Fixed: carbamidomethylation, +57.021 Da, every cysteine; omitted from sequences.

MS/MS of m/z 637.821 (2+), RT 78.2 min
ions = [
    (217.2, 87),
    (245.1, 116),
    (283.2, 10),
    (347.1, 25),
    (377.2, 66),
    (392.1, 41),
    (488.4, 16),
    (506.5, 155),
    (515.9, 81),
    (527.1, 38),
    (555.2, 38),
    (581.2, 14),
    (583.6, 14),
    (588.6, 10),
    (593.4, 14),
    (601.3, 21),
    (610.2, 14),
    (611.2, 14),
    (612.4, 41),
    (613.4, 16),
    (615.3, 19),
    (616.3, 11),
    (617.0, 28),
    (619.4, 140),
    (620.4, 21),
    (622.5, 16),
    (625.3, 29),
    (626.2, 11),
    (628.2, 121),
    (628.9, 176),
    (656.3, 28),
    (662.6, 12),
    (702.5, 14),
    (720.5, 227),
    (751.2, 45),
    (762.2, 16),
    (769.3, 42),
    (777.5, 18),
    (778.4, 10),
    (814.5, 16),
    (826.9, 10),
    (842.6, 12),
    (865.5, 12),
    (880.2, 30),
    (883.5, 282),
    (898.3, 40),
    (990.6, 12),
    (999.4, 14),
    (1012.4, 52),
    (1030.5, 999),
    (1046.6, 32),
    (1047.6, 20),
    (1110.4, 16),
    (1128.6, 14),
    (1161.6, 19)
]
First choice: LMFYTIETEK, probability 0.99
Modified residues: none | Elemental formula: C59H91N11O18S | Theoretical neutral mass: 1273.6264 Da | Share of listed intensity explained: 76% | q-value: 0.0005 | Source protein: Pantothenate kinase CAB1 (CAB1, Q04430) | Protein positions: 42-51 | Measured neutral mass: 1273.627 Da
Fragment matches:
1030.5: y8
883.5: y7
720.5: y6
628.9: p-H2O²⁺
619.4: y5
245.1: b2
217.2: a2
515.9: y8²⁺
377.2: y3
1012.4: y8-H2O
751.2: b6-H2O
769.3: b6
392.1: b3
898.3: b7
555.2: b4
527.1: a4
880.2: b7-H2O
656.3: b5
601.3: y5-H2O
620.4: y5 M+1

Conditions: The sample was sourced from Saccharomyces cerevisiae. Conditions of this sample: material: daughter cells; treatment: alpha-factor synchronization; time: one cell cycle after G1 release; fraction: fraction 5. Proteolysis: trypsin. Which instrument? LTQ Orbitrap. Fragment m/z values are accurate only to about 0.5.